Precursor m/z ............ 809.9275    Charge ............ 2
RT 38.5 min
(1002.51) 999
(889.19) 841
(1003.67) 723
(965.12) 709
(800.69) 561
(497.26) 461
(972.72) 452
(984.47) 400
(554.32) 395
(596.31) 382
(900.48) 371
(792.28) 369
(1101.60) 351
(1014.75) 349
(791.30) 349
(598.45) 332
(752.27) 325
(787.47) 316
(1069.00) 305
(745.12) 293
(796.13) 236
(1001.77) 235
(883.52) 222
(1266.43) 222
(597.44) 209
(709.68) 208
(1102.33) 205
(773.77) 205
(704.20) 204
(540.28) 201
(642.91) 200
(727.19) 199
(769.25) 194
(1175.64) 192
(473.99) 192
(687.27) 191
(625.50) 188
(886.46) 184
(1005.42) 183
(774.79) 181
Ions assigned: {"y6-18": 540.28, "b6-18": 596.31, "y9": 787.47, "parent-18^2": 800.69, "y11": 1005.42, "y13": 1175.64}
Putative peptide: TNIDGIFAGGDIALGGK
P(correct): 0.90
Not ruled out: nothing close
PTMs: none | Monoisotopic mass: 1617.8362 Da | Precursor mass error: +2.6 ppm | Share of listed intensity explained: 14% | Bond coverage: 3 of 16 | Protein match: dihydrouracil dehydrogenase (NAD(+)) (preT, A0A136WDS5) | Location: 383-399 | Organism: Anaerotignum neopropionicum | Order not fixed by the main ion series: T1-D4, G5-I6, F7-A8, G9-K17

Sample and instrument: Organisms in this study: Acetobacterium wieringae and Anaerotignum neopropionicum DSM 3847. Conditions of this sample: strain: Acetobacterium wieringae strain JM + Anaerotignum neopropionicum DSM 3847; material: cell pellet; treatment: carbon monoxide with 20 mM acetate; medium: basal medium with 1 mM formate, 0.1 g/L yeast extract, 20 mM acetate, CO/N2/CO2 (50:30:20) headspace; time: day 4; extract: SDS lysate, in-gel trypsin digest; fraction: gel slice 2. enzyme=trypsin. The spectra come from LTQ Orbitrap, and fragmentation was by CID. MS2 resolution: low (0.5 m/z tolerance).